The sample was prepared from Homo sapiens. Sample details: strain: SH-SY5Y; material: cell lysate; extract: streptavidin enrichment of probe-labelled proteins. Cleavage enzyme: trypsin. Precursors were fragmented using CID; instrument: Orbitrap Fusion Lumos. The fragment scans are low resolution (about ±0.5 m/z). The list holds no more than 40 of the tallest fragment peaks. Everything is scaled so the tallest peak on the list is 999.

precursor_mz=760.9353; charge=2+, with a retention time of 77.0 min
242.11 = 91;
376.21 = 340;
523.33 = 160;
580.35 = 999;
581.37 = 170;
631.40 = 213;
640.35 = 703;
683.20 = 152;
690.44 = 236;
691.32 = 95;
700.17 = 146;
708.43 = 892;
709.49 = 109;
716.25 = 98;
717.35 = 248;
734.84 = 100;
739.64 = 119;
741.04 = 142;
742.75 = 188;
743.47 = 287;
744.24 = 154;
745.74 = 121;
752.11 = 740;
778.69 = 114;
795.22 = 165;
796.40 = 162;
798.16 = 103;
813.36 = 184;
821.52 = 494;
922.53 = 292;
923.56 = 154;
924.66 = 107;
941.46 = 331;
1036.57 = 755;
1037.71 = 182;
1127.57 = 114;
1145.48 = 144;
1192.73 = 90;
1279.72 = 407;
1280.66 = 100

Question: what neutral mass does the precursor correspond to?
M = (m/z − 1.00728) × 2 = 1519.856 Da.

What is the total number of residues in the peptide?
12 residues long.

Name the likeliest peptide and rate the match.
LQSGVNTLQGFK[TMT6plex] (0.99)

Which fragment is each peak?
376.21 [y1 +K[TMT6plex]]; 523.33 [y2 +F]; 580.35 [y3 +G]; 708.43 [y4 +Q]; 821.52 [y5 +L]; 922.53 [y6 +T]; 1036.57 [y7 +N]; 1192.73 [y9 +GV]; 1279.72 [y10 +S]; 640.35 [y10++]; 242.11 [b2 +LQ]; 813.36 [b8]; 941.46 [b9 +Q]; 1145.48 [b11 +GF]; 690.44 [y4-H2O]; 631.40 [y10-H2O++]; 1127.57 [b11-H2O]; 752.11 [parent-H2O++]; 581.37 [y3 13C]; 709.49 [y4 13C]; 923.56 [y6 13C]; 1037.71 [y7 13C]; 1280.66 [y10 13C]

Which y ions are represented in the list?
y1, y2, y3, y4, y5, y6, y7, y9 and y10.

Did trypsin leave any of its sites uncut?
No.

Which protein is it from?
Bromodomain-containing protein 7 (BRD7, Q9NPI1), residues 378 to 389.

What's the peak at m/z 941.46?
The peak at m/z 941.46 belongs to b9, i.e. the first 9 residues (LQSGVNTLQ), charge 1+.